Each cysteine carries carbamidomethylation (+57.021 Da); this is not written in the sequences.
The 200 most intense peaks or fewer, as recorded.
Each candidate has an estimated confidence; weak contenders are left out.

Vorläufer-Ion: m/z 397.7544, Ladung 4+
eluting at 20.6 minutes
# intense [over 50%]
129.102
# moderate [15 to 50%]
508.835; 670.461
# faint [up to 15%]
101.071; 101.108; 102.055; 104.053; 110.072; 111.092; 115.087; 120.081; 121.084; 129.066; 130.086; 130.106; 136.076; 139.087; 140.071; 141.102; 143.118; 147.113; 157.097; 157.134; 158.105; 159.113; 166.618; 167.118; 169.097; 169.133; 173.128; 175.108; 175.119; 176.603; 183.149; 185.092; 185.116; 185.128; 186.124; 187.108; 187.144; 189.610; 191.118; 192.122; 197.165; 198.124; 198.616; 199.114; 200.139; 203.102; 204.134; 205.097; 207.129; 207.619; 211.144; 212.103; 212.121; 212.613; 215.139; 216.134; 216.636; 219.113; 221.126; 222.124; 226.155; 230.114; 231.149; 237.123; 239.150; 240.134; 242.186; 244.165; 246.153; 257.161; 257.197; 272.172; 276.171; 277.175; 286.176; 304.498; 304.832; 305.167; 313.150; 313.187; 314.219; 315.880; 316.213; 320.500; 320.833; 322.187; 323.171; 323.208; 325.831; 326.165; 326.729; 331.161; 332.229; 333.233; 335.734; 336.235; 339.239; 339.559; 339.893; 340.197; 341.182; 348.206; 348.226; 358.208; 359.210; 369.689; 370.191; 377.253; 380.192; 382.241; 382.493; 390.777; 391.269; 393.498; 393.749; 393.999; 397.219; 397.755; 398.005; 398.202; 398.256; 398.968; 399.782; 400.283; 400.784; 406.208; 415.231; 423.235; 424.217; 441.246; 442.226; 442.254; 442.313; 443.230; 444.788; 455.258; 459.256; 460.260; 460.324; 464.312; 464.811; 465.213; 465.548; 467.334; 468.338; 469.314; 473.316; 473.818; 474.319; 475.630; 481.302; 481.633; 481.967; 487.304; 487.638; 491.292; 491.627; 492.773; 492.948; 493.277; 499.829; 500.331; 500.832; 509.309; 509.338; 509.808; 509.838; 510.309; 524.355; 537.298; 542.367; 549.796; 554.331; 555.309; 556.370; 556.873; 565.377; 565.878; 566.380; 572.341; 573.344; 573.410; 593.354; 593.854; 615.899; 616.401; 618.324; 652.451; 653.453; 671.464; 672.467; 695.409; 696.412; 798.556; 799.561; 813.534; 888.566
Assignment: KQTTLAFKPIKKGK
Confidence: firm, 99%
Molecular formula: C74H130N20O18
Calculated mass: 1586.9872 Da
Share of listed intensity explained: 76%
Stretches of unproven order: none
Matched peaks:
immonium Q 101.071
a1 101.108
b2-H2O^2+ 120.081
y1-H2O 129.102
y1-NH3 130.086
y1-H2O isotope 130.106
y1 147.113
internal-LA-CO 157.134
y3-NH3^2+ 158.105
y3^2+ 166.618
internal-TT-CO 175.108
internal-PI-CO 183.149
internal-TT-H2O 185.092
internal-LA 185.128
y2-H2O 186.124
y2-NH3 187.108
internal-TL-CO 187.144
internal-AF-CO 191.118
internal-AF-CO isotope 192.122
internal-TT 203.102
y2 204.134
internal-PI 211.144
internal-QT-H2O 212.103
internal-TL 215.139
internal-AF 219.113
b4-H2O^2+ 221.126
internal-KP 226.155
internal-QT 230.114
b2-H2O 239.150
b2-NH3 240.134
internal-IK 242.186
b2 257.161
internal-KK 257.197
internal-FK 276.171
internal-FK isotope 277.175
internal-TLA 286.176
internal-QTT-H2O 313.150
b6-H2O^2+ 313.187
y3-H2O 314.219
y8^3+ 315.880
y8^3+ isotope 316.213
internal-QTT 331.161
y3 332.229
y3 isotope 333.233
y6^2+ 335.734
y6^2+ isotope 336.235
internal-KPI 339.239
y9^3+ 339.559
y9^3+ isotope 339.893
b3-H2O 340.197
b3-NH3 341.182
b3 358.208
b3 isotope 359.210
y10^3+ 377.253
y7-NH3^2+ 391.269
parent-NH3^4+ 393.498
parent-NH3^4+ isotope 393.749
parent-NH3^4+ 2nd isotope 393.999
parent^4+ 397.755
parent^4+ isotope 398.005
parent^4+ 2nd isotope 398.256
y7^2+ 399.782
y7^2+ isotope 400.283
y7^2+ 2nd isotope 400.784
b4-H2O 441.246
b4-NH3 442.226
y4-H2O 442.313
b4-NH3 isotope 443.230
b4 459.256
b4 isotope 460.260
y4 460.324
internal-KPIK 467.334
internal-KPIK isotope 468.338
y8^2+ 473.316
y8^2+ isotope 473.818
y8^2+ 2nd isotope 474.319
b13^3+ 481.302
y13^3+ 487.304
y13^3+ isotope 487.638
y9^2+ 508.835
y9^2+ isotope 509.338
y9^2+ 2nd isotope 509.838
internal-PIKKG 524.355
b5-H2O 554.331
b5-NH3 555.309
y10^2+ 565.377
y10^2+ isotope 565.878
y10^2+ 2nd isotope 566.380
b5 572.341
b5 isotope 573.344
y5 573.410
y11^2+ 615.899
y11^2+ isotope 616.401
y6 670.461
y6 isotope 671.464
y6 2nd isotope 672.467
y7 798.556
y7 isotope 799.561

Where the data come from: The biological material was derived from Homo sapiens. The sample: strain: K562; material: nuclear fraction; extract: total protein; method: nanoLC-MS/MS Q Exactive Plus, data-dependent; fraction: unfractionated. The digestion used trypsin. Peptide fragmentation: HCD.